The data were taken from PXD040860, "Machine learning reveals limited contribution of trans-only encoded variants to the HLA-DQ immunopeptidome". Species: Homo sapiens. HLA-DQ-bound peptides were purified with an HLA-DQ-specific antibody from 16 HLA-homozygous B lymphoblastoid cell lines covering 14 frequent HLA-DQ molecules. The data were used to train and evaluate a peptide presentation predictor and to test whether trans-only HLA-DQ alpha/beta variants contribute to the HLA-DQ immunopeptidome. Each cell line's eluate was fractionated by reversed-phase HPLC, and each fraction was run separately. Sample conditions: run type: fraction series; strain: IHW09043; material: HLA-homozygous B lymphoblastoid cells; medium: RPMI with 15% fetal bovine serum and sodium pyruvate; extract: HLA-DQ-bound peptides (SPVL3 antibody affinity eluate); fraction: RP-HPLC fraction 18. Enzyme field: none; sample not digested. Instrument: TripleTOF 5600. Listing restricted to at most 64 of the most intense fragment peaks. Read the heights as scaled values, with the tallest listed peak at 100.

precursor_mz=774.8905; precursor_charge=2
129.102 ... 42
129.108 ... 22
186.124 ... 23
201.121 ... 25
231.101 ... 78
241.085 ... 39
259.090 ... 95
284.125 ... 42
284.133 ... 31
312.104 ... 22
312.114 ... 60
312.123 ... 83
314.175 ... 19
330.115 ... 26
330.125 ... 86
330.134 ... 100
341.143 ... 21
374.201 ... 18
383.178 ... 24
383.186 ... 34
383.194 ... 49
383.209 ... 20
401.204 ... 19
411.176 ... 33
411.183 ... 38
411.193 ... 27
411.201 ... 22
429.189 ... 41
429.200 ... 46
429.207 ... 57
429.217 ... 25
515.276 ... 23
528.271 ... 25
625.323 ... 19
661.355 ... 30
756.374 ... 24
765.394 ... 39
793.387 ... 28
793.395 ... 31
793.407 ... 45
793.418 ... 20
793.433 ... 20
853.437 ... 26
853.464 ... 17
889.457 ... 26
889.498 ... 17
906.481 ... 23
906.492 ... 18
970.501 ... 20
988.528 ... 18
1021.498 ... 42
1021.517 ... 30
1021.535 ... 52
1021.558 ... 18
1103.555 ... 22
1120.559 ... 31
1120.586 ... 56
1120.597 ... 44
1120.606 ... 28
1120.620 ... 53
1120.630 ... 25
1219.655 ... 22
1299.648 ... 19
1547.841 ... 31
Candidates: {"EEAVVDLGKTSSTVN": "fairly confident"}
PTMs: none
Elemental formula: C64H109N17O27
Theoretical neutral mass: 1547.7679 Da
Explained intensity: 36%
Protein's organism: Homo sapiens
Stretches of unproven order: G8-N15
Fragment annotation:
* 330.134 = b3
* 259.090 = b2
* 312.123 = b3-H2O
* 231.101 = a2
* 1120.586 = y11
* 429.200 = b4
* 793.407 = y8
* 241.085 = b2-H2O
* 411.183 = b4-H2O
* 1021.517 = y10
* 889.457 = y9-NH3
* 528.271 = b5
* 756.374 = b7
* 1219.655 = y12
* 1103.555 = y11-NH3
* 401.204 = a4
* 1299.648 = b13-H2O
* 374.201 = int(GKTS)
* 906.492 = y9